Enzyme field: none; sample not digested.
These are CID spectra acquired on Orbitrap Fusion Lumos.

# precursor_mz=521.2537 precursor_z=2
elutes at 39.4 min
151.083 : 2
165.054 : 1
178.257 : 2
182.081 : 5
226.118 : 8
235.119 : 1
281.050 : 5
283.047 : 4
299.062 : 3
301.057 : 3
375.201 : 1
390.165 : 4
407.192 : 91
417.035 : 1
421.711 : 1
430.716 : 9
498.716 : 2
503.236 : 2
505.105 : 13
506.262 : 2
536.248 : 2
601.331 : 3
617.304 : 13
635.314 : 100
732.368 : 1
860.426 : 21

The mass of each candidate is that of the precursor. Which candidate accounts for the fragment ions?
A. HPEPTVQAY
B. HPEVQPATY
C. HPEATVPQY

C fits best. Matches among the b and y ions: 4 for A, 4 for B and 9 for C.

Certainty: 99%
Assignments:
* 182.081 = y1
* 407.192 = y3
* 506.262 = y4
* 235.119 = b2
* 536.248 = b5
* 635.314 = b6
* 732.368 = b7
* 860.426 = b8
* 430.716 = b8++
* 390.165 = y3-NH3
* 617.304 = b6-H2O
* 421.711 = b8-H2O++
* 226.118 = internal PQ